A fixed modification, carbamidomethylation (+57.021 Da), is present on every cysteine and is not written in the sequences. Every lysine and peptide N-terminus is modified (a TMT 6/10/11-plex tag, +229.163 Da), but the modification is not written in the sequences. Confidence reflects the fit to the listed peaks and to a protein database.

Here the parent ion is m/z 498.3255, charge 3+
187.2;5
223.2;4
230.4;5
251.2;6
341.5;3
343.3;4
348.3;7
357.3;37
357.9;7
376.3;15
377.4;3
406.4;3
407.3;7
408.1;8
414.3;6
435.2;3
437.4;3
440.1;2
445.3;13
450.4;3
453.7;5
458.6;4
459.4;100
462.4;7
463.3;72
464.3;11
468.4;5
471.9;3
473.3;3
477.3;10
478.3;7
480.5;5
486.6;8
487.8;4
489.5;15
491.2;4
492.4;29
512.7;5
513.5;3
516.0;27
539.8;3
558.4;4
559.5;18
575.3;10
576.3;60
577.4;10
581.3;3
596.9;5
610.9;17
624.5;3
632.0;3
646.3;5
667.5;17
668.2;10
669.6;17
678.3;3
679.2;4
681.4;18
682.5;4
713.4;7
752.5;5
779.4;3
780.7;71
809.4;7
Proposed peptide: LAPLGVHLSK
Confidence in the match: 99%
Elemental formula: C64[13C]8H123N15[15N]2O16
Organism: Paratrimastix pyriformis
Stretches of unproven order: P3-L4
Peak assignments: 459.4 = b7^2+; 463.3 = y2; 780.7 = b6; 576.3 = y3; 357.3 = y4^2+; 516.0 = b8^2+; 681.4 = b5; 559.5 = b9^2+; 376.3 = y1; 445.3 = y2-18; 464.3 = y2 iso1; 577.4 = y3 iso1; 713.4 = y4; 414.3 = b2; 558.4 = y3-18; 343.3 = b1; 682.5 = b5 iso1; 624.5 = b4; 377.4 = y1 iso1

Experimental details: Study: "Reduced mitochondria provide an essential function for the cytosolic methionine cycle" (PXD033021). Source organism: Paratrimastix pyriformis. Sample conditions: material: cells; tmt channels: differential centrifugation subcellular fractions (LOPIT). The digesting enzyme was trypsin. Data were collected with CID fragmentation on Orbitrap Fusion. Expect fragment mass errors of up to 0.5 m/z.